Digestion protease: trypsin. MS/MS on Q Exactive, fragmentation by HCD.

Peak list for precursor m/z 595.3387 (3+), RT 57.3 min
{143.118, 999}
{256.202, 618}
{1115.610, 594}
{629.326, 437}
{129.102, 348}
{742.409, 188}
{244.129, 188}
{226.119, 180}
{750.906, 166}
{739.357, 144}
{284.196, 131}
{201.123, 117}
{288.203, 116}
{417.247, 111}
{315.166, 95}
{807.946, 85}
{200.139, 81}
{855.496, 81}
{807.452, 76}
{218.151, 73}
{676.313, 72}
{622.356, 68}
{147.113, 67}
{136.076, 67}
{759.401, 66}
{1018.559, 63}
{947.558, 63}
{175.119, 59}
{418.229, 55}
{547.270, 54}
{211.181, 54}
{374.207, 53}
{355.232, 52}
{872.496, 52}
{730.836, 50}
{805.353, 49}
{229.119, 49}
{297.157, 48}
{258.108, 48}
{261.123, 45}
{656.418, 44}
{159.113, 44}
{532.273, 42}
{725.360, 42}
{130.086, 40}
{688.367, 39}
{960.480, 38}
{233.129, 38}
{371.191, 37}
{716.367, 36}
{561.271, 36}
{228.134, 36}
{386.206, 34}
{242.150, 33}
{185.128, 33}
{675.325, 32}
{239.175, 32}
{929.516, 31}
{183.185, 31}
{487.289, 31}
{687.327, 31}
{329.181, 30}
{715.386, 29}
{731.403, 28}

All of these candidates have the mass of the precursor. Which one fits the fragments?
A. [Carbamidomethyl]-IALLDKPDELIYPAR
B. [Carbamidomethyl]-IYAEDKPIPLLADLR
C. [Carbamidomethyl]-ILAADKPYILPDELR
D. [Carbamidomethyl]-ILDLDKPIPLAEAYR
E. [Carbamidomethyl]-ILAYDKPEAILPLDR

The answer is C.

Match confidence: 90%
Interpreted peaks: a1 (143.118) | a2 (256.202) | y9 (1115.610) | y5 (629.326) | y6 (742.409) | internal DK (244.129) | y13^2+ (750.906) | b2 (284.196) | y2 (288.203) | y3 (417.247) | y5^2+ (315.166) | y14^2+ 13C (807.946) | y7 (855.496) | y14^2+ (807.452) | y10^2+ (622.356) | Y immonium (136.076) | y8 (1018.559) | y1 (175.119) | internal PYI (374.207) | b3 (355.232) | internal AAD (258.108) | internal PY (261.123) | y4 (532.273) | internal PY-CO (233.129) | internal LAAD (371.191) | internal AADK (386.206) | internal LA (185.128) | b8 (929.516) | internal PYIL (487.289) | y12^2+ (715.386)